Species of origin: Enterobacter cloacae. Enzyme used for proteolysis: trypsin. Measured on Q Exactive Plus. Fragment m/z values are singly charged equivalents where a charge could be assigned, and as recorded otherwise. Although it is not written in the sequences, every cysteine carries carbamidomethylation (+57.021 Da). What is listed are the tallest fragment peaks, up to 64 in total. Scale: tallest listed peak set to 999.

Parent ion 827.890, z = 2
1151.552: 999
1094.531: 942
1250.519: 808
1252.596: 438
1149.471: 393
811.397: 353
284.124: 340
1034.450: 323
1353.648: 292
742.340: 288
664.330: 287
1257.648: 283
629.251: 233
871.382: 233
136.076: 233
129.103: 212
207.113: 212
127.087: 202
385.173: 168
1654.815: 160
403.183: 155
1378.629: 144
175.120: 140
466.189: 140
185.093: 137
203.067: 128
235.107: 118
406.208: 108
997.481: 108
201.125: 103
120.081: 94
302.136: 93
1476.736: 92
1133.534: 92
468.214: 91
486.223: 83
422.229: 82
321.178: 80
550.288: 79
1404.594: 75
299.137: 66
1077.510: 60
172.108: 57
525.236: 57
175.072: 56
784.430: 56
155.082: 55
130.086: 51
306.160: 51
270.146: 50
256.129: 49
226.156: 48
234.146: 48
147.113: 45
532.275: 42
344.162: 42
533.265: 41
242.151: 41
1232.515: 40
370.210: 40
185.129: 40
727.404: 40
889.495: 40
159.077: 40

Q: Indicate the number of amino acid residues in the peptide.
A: It contains 15 residues.

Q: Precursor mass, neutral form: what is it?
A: Take the m/z, subtract 1.00728, multiply what remains by 2, and you get 1653.765 Da.

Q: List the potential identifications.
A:
1. DSVTTGPWFNQTSSK - near certain, 99%

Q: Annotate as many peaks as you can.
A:
  147.113 y1
  234.146 y2
  321.178 y3
  422.229 y4
  550.288 y5
  664.330 y6
  811.397 y7
  997.481 y8
  1094.531 y9
  1151.552 y10
  1252.596 y11
  1353.648 y12
  203.067 b2
  302.136 b3
  403.183 b4
  129.103 y1-H2O
  130.086 y1-NH3
  532.275 y5-H2O
  1077.510 y9-NH3
  1133.534 y10-H2O
  284.124 b3-H2O
  385.173 b4-H2O
  486.223 b5-H2O
  175.072 a2
  127.087 int. GP-CO
  155.082 int. GP
  159.077 int. TG
  201.125 int. VT
  256.129 int. TGP
  120.081 F immonium

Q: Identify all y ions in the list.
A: y1, y2, y3, y4, y5, y6, y7, y8, y9, y10, y11 and y12.

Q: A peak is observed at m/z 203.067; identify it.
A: The ion b2 gives the peak at m/z 203.067; it corresponds to the first 2 residues (DS), charge 1+.